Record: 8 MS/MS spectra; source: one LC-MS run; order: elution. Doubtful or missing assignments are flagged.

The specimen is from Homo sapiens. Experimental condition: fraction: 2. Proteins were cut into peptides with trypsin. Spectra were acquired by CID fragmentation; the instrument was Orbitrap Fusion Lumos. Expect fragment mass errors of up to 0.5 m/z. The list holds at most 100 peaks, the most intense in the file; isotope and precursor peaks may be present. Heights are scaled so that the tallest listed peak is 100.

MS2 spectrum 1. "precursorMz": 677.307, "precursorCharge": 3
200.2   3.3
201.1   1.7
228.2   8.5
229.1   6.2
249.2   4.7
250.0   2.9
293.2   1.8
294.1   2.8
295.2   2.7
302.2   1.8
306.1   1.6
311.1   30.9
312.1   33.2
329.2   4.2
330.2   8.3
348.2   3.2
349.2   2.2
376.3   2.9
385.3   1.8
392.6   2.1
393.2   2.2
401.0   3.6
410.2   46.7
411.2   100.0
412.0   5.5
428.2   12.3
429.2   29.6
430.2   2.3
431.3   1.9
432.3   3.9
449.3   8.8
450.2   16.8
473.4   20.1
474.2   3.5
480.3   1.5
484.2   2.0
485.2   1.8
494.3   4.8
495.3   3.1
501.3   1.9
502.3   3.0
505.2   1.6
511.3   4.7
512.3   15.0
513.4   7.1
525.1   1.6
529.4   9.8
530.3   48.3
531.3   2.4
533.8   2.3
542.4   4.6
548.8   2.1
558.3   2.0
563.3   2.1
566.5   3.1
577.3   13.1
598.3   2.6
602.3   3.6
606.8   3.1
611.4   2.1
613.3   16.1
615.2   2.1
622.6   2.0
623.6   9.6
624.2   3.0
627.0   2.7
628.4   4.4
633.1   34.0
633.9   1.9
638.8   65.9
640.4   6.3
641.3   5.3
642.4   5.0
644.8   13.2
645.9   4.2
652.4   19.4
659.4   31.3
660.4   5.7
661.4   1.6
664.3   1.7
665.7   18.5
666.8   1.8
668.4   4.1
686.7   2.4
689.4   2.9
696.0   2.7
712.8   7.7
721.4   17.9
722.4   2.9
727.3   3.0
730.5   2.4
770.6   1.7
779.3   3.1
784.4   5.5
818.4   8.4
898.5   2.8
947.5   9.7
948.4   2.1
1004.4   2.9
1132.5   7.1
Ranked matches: {"[+229.1629]-GDEASEEGQNGSS[+79.9663]PK[+229.1629]": "very strong, 98%"}
Cleavages seen: 11 of 14; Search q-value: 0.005
Annotated peaks: y2 (473.4), b11++ (652.4), y6++ (450.2), parent-H3PO4+++ (644.8), b7 (947.5), b10++ or y3-NH3 (623.6), b6 (818.4), b9 (1132.5), y3 (640.4), y5 (784.4), b4 (602.3), y9++ (606.8), y4 (727.3), y1 (376.3), b5 (689.4), b8 (1004.4), y6 (898.5), b13-H3PO4++ (730.5), b7 iso1 (948.4)

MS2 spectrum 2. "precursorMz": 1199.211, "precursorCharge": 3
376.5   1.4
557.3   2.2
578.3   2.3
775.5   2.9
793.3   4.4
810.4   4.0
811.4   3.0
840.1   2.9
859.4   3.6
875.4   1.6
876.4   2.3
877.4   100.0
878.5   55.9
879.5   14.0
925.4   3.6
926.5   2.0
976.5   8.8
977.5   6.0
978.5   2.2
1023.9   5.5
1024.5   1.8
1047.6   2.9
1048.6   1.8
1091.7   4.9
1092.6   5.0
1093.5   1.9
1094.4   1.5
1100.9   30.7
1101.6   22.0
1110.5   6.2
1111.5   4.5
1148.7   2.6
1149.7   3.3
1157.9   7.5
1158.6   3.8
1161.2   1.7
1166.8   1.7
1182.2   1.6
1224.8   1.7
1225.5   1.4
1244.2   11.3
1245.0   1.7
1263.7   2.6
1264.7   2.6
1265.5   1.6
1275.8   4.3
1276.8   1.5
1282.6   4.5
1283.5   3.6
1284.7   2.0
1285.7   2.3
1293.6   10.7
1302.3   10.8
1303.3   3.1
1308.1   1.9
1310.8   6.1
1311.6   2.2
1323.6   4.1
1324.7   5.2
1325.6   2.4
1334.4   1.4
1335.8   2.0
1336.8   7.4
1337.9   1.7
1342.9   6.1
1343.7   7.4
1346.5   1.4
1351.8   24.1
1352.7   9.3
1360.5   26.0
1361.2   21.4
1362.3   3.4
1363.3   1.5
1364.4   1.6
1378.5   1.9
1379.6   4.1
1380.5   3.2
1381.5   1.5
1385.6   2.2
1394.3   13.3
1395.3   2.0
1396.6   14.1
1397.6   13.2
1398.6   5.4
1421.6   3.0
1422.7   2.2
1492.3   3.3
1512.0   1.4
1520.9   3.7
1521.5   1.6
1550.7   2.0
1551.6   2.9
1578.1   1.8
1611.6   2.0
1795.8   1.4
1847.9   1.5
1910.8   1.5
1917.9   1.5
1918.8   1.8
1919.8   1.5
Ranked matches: {"NAEQNGPVDGQGDNPGPQAAEQGTDTAVPSDSDK[+229.1629]": "very strong, 99%"}
Cleavages seen: 14 of 33; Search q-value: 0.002
Annotated peaks: y6 (877.4), y6 iso1 (878.5), y20++ (1100.9), b28++ (1360.5), b14 (1396.6), b14 iso1 (1397.6), y7 (976.5), b11 (1110.5), b27++ (1310.8), y7 iso1 (977.5), b11 iso1 (1111.5), b13 (1282.6), b8-NH3 (793.3), b14-NH3 (1379.6), b8 (810.4), b13 iso1 (1283.5), b9 (925.4), y6-H2O (859.4), b14-NH3 iso1 (1380.5), y12 (1421.6), y8 (1047.6), y13++ (775.5), y14++ (840.1), y10 (1263.7), y10 iso1 (1264.7), y3 (578.3), b5 (557.3), y12 iso1 (1422.7), b9 iso1 (926.5), y8 iso1 (1048.6)

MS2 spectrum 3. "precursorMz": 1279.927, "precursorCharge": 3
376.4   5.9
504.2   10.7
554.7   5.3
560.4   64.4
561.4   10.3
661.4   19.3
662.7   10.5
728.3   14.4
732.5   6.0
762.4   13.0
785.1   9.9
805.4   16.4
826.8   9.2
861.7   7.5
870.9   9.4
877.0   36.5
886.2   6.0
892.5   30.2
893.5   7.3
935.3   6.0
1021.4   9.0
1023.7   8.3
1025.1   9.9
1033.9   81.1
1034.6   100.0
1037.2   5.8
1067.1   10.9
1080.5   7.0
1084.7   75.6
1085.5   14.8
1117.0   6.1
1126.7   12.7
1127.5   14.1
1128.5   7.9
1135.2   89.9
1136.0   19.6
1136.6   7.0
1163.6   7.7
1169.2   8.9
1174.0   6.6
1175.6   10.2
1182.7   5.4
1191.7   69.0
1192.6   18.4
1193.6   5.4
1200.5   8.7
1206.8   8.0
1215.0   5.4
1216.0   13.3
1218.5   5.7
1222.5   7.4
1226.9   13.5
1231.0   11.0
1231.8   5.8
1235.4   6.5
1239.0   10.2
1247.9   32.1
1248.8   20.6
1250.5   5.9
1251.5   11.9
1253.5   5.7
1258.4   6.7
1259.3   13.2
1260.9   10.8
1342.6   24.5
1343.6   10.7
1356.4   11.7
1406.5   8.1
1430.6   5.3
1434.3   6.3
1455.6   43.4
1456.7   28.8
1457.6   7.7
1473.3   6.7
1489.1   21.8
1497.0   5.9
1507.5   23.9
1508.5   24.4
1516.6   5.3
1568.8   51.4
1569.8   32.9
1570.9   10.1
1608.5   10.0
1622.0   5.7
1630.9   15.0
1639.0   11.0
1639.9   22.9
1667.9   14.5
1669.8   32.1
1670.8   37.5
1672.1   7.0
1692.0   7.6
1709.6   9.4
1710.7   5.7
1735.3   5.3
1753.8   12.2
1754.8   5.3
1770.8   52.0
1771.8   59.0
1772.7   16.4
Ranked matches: {"[+229.1629]-C[+57.0215]NPGFSSFSEIITTPTETC[+57.0215]DDINEC[+57.0215]ATPSK[+229.1629] via the M+1 peak": "very strong, 98%"}
Cleavages seen: 13 of 29; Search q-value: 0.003
Annotated peaks: y18++ (1135.2), y16++ (1033.9), y17++ (1084.7), y19++ (1191.7), y3 (560.4), b14 iso1 (1771.8), b14 (1770.8), b12 (1568.8), b11 (1455.6), b13 iso1 (1670.8), b12 iso1 (1569.8), y20++ (1247.9), b13 (1669.8), y6 (892.5), b11 iso1 (1456.7), b10 (1342.6), y4 (661.4), b5 (805.4), b14-NH3 (1753.8), y22++ (1356.4), b10 iso1 (1343.6), b2 (504.2), y3 iso1 (561.4), b12++ (785.1), y16-H2O++ (1025.1), y6 iso1 (893.5), y5 (732.5), y1 (376.4), y19-H2O++ (1182.7), b14-NH3 iso1 (1754.8), y25++ (1516.6)

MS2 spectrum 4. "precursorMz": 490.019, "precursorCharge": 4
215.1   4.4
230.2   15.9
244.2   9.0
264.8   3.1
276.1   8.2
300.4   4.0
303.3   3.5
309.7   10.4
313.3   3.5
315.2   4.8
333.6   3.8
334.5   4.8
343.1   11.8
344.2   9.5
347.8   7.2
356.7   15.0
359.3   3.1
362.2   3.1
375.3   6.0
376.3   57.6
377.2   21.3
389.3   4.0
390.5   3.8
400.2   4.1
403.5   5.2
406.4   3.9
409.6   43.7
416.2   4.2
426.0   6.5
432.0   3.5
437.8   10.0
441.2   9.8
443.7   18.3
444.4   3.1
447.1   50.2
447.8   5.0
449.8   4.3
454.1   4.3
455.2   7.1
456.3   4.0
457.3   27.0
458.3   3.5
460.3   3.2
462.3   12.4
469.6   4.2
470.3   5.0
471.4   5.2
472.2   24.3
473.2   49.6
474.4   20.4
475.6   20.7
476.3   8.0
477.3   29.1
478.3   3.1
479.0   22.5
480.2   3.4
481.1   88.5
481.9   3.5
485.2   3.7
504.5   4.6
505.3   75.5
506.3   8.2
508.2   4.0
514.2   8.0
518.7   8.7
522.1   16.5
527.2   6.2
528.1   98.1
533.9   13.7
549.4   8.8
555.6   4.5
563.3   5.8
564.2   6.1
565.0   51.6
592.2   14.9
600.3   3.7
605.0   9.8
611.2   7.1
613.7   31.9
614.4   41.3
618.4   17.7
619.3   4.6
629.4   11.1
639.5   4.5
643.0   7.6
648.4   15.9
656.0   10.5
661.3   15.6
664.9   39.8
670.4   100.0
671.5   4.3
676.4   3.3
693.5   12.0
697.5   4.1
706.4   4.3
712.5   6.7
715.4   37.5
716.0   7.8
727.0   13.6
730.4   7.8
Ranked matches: {"[+229.1629]-NLATTVTEEILEK[+229.1629], carrying a calcium ion in place of two protons (+37.947 Da) at an undetermined site": "strong, 90%"}
Annotated peaks: b10++ (670.4), y2 (505.3), y1 (376.3), y7++ (565.0), y8++ (614.4), y9++ (664.9), y10++ (715.4), b9++ (613.7), b2 (457.3), y3 (618.4), b11++ (727.0), b4 (629.4), y3++ (309.7), b9-H2O++ (605.0), b8++ (549.4), y2 iso1 (506.3), b5 (730.4), y3 iso1 (619.3), b2 iso1 (458.3)

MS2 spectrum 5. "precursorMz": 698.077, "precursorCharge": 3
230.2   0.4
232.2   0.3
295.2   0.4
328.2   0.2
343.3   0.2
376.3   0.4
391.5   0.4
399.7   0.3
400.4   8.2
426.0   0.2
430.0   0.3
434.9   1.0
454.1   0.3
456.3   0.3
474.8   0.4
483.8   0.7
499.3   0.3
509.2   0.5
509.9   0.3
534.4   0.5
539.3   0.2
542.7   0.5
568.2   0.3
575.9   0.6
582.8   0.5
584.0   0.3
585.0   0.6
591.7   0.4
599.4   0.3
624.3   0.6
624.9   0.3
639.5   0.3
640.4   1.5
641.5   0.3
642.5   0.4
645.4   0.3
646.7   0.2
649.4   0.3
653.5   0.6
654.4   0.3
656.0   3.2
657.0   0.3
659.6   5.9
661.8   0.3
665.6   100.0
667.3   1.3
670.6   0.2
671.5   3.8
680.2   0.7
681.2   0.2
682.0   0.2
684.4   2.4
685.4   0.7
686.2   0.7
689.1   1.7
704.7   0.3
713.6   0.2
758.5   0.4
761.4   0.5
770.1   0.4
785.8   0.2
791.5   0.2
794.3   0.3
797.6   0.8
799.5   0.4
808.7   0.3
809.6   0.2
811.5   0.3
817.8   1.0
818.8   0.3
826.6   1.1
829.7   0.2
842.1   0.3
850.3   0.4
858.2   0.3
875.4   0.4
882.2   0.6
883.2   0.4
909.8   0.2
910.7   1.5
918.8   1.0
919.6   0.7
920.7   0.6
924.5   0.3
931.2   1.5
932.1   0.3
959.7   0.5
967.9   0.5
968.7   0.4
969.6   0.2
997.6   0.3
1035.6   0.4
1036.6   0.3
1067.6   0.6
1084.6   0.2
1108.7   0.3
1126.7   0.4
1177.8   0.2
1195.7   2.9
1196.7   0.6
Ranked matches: {"[+229.1629]-IILDLISES[+79.9663]PIK[+229.1629]GR": "moderate, 70%", "[+229.1629]-IILDLIS[+79.9663]ESPIK[+229.1629]GR": "very weak, 15%"}
Same sequence; the site is what is uncertain.
Annotated peaks under the best match: parent-H3PO4+++ (665.6), y5++ (400.4), y10-H3PO4++ (656.0), b9-H3PO4 (1195.7), b4 (684.4), b4 iso1 (685.4), b9-H3PO4 iso1 (1196.7)

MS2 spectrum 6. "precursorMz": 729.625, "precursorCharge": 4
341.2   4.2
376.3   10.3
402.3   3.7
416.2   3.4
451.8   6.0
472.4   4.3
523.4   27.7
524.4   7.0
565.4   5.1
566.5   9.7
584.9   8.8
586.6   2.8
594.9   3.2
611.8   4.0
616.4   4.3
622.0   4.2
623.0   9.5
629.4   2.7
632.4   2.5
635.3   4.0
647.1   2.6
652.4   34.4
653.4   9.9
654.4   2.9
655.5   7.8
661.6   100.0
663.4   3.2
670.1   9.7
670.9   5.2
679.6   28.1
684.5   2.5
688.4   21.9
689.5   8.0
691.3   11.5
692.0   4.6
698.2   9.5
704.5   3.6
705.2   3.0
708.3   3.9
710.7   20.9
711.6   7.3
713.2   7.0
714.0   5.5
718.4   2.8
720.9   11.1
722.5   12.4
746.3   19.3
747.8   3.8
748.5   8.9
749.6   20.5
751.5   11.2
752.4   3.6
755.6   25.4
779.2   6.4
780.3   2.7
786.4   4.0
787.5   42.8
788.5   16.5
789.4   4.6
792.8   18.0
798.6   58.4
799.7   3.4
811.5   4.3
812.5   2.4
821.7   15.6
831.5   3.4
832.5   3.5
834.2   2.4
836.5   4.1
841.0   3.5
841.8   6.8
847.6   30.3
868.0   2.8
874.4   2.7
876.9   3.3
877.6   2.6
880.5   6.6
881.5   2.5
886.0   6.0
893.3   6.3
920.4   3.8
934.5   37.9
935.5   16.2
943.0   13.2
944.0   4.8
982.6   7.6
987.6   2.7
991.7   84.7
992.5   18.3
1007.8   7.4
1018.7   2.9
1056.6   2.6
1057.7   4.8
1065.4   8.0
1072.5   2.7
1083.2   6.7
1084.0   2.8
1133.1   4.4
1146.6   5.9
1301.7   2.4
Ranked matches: {"[+229.1629]-EISEVFPDQFIHLGGDEVEFK[+229.1629] + a sodium ion in place of a proton (+21.982 Da) (site open)": "strong, 90%"}
Annotated peaks: y15+++ (661.6), y15++ (991.7), b5 (787.5), b6 (934.5), y3 (652.4), y2 (523.4), b4 (688.4), y16+++ (710.7), b5 iso1 (788.5), b6 iso1 (935.5), y12++ (821.7), y14++ (943.0), y10++ (691.3), y4 (751.5), y1 (376.3), y3 iso1 (653.4), y8++ (566.5), y16++ (1065.4), b4 iso1 (689.5), y2 iso1 (524.4), b17++ (1083.2), b8 (1146.6), b2 (472.4), b12++ (836.5), y3-NH3 (635.3), y4 iso1 (752.4)

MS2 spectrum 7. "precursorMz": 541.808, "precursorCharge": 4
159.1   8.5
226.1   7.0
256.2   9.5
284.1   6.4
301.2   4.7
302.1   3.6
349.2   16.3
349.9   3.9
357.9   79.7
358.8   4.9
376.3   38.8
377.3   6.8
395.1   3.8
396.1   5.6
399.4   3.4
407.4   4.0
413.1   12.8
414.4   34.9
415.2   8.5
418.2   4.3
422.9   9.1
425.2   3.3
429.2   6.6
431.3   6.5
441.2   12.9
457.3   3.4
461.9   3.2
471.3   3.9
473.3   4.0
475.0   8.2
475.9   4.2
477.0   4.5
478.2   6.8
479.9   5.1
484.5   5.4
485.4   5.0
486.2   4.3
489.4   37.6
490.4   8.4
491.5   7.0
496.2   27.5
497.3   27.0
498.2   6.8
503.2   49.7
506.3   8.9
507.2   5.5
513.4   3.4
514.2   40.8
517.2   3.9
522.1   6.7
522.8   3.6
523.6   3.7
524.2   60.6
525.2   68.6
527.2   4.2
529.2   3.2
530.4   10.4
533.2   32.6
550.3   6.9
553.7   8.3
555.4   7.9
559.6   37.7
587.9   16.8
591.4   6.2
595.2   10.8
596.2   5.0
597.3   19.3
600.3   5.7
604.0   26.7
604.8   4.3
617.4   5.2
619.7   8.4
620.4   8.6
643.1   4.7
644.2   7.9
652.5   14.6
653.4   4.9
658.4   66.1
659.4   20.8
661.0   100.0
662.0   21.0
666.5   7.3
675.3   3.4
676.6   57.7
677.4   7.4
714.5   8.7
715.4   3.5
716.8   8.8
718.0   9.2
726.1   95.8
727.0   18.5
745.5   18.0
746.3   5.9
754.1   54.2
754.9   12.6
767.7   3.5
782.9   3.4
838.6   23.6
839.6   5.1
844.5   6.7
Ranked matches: {"[+229.1629]-ALPFWNEEIVPQIK[+229.1629], carrying a sodium ion in place of a proton (+21.982 Da) at an undetermined site": "strong, 90%"}
Annotated peaks: y9++ (661.0), b10++ (726.1), y4++ (357.9), b4 (658.4), b9++ (676.6), y10++ (754.1), y1 (376.3), y2 (489.4), b2 (414.4), y8++ (604.0), b12++ (838.6), b4 iso1 (659.4), y4 (714.5), imm(W) (159.1), b2 iso1 (415.2), b8++ (619.7), y2 iso1 (490.4), y1 iso1 (377.3), b5 (844.5), y3 (617.4), b1 (301.2), y4 iso1 (715.4)

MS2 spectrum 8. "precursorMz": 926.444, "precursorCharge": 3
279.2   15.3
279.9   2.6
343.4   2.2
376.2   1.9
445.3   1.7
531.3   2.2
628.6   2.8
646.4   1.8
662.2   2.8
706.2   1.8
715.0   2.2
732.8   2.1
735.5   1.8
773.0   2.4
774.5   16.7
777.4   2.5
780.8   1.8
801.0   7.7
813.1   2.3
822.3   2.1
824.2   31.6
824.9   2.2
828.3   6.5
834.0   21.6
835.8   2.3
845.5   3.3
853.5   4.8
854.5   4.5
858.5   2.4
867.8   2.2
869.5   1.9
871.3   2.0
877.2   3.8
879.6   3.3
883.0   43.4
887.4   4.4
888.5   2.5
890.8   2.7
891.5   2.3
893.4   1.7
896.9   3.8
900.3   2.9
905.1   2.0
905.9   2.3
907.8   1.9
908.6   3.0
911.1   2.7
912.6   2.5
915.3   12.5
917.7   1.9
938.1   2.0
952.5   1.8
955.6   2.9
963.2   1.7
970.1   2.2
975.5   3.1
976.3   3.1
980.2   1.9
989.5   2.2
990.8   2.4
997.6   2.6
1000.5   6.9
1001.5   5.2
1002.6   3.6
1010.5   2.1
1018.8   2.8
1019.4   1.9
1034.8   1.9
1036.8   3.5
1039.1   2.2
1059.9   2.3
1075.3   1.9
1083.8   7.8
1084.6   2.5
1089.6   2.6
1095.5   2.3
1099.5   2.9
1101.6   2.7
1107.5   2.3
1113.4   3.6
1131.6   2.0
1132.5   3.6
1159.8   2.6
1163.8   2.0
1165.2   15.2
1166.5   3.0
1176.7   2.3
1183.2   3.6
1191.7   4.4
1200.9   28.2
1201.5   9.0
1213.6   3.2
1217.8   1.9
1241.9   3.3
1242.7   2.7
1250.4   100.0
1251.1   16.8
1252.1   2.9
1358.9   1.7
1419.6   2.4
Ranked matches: {"[+229.1629]-LMGSLDENSDQQVDFQEYAVFL": "strong, 90%"}
Cleavages seen: 10 of 21; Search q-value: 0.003
Annotated peaks: b20++ (1250.4), b13++ (824.2), b19++ (1200.9), b12++ (774.5), y2 (279.2), b18++ (1165.2), b7 (975.5), b8 (1089.6), b11 (1419.6), b3 (531.3), b1 (343.4), y9 (1131.6)